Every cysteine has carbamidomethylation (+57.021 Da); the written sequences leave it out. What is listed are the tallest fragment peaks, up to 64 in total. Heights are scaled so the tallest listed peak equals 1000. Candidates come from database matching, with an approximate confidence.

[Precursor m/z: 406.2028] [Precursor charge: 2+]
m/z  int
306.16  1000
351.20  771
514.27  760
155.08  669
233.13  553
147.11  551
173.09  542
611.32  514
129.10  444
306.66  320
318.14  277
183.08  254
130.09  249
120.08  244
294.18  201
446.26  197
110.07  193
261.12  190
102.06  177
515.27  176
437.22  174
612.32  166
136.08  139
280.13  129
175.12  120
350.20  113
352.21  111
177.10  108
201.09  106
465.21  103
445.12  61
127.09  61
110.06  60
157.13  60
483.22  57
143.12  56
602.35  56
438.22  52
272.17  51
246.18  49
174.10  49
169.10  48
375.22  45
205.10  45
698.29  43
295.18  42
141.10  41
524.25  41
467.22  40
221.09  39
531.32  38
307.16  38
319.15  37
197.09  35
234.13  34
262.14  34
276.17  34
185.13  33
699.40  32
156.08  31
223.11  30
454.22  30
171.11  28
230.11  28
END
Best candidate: LSPYGM[+15.9949]K
Certainty: 55%
Not ruled out: LSYPGM[+15.9949]K (15%)
Two adjacent residues could be the other way round.
Assignments, taking the likeliest candidate: y1-H2O at 129.10 | Y immonium at 136.08 | y1 at 147.11 | a2 at 173.09 | b2-H2O at 183.08 | b2 at 201.09 | y2-H2O at 276.17 | b3-H2O at 280.13 | y2 at 294.18 | y5^2+ at 306.16 | y3 at 351.20 | y3 iso1 at 352.21 | y4 at 514.27 | y4 iso1 at 515.27 | y5 at 611.32 | y5 iso1 at 612.32 | y6 at 698.29

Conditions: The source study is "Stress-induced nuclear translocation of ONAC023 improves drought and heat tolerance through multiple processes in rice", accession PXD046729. The sample material stems from Oryza sativa. The study asks how the rice NAC transcription factor ONAC023 is moved into the nucleus under drought and heat stress. Anti-FLAG immunoprecipitation followed by mass spectrometry was done on seedlings of a line overexpressing FLAG-tagged ONAC023 and on wild-type seedlings, after drought or heat stress, in two repeats, to find interacting proteins. Experimental condition: strain: Zhonghua 11 (japonica); material: seedlings; extract: anti-FLAG immunoprecipitation, in-gel trypsin digest. Recorded on LTQ Orbitrap Velos. Fragments were measured at unit resolution, so match them within 0.5 m/z.